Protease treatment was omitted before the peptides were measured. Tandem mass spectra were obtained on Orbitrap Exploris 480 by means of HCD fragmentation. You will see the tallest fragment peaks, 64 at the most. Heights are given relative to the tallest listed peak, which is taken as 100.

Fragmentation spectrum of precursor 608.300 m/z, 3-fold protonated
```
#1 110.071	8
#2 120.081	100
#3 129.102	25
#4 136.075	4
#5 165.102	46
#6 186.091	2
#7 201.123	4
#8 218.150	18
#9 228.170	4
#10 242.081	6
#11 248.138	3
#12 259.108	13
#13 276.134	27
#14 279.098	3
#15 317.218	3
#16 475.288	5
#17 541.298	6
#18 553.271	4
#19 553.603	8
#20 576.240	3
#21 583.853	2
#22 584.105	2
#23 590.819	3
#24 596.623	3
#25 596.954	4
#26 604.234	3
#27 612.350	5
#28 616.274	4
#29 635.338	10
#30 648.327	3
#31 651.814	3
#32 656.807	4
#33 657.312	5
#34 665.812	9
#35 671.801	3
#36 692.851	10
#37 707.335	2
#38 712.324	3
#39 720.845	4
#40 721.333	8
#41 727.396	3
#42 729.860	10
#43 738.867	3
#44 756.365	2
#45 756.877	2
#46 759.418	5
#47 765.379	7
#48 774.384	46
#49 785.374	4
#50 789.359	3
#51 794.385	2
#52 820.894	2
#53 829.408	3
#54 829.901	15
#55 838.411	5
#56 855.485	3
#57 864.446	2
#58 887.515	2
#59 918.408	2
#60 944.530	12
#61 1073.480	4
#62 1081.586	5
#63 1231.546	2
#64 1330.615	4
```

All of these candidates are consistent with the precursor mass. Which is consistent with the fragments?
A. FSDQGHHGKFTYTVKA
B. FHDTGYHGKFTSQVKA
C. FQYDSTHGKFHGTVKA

C, sequence FQYDSTHGKFHGTVKA.

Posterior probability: 99%
Matched peaks: imm(H) 110.071, imm(F) 120.081, imm(Y) 136.075, y2-NH3 201.123, y2 218.150, int VK 228.170, a2 248.138, b2-NH3 259.108, b2 276.134, int YD 279.098, y3 317.218, y5 475.288, y10 2+ 541.298, y6 612.350, y12 2+ 635.338, y13 2+ 692.851, y7 759.418, y14-H2O 2+ 765.379, y14 2+ 774.384, y15-H2O 2+ 829.408, y15-NH3 2+ 829.901, y15 2+ 838.411, y8 887.515, y9 944.530, y10 1081.586